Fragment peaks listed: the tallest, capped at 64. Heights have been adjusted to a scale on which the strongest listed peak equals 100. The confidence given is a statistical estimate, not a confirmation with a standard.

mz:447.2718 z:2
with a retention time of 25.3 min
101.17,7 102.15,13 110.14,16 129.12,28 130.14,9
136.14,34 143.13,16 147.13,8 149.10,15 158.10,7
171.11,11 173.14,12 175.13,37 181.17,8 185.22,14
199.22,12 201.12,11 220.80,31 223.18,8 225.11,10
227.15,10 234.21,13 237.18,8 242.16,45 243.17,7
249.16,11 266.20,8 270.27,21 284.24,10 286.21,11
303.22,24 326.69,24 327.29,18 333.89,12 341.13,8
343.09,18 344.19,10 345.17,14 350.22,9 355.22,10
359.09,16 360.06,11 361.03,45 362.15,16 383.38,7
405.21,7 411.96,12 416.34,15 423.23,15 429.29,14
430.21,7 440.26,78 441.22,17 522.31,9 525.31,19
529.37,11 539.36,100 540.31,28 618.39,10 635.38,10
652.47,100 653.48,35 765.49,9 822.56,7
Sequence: AGILVHQR (firm, 99%)
Modifications: none
Calculated monoisotopic mass: 892.5243 Da
Mass error: +5.3 ppm
From protein: Uncharacterized protein (Tb09.211.3700, Q38DD9)
Residues: 256-263
Species: Trypanosoma brucei
Measured neutral mass: 892.529 Da
Order not shown by the fragments: none
Explained peaks:
a2	101.17
H immonium	110.14
b2	129.12
y1-17	158.10
y1	175.13
b3	242.16
y4^2	270.27
y2-17	286.21
y2	303.22
y5^2	326.69
b4	355.22
y6^2	383.38
y7^2	411.96
y3-17	423.23
y3	440.26
y3+i	441.22
y4-17	522.31
y4	539.36
y4+i	540.31
y5-17	635.38
y5	652.47
y5+i	653.48
y6	765.49
y7	822.56

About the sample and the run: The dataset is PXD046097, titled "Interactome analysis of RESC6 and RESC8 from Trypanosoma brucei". Organism(s): Trypanosoma brucei. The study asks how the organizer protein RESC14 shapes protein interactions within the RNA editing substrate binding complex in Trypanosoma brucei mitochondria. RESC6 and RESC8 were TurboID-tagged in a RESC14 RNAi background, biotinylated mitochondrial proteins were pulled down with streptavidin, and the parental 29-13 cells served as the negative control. Biotin labelling (100 µM, 20 min), mitochondrial isolation, streptavidin bead pulldown, SDS-aided on-bead precipitation and trypsin digestion; nano-LC on a 65 cm CSH C18 column, Orbitrap Fusion Lumos, DDA with HCD and ion trap MS2. Conditions of this sample: strain: procyclic form 29-13; material: mitochondrial extract; extract: streptavidin pulldown of biotinylated proteins; genotype: RESC6-TurboID, RESC14 RNAi. The protein sample was treated with trypsin for digestion. Instrument: Orbitrap Fusion Lumos (fragmentation by HCD). Fragment tolerance: 0.5 m/z.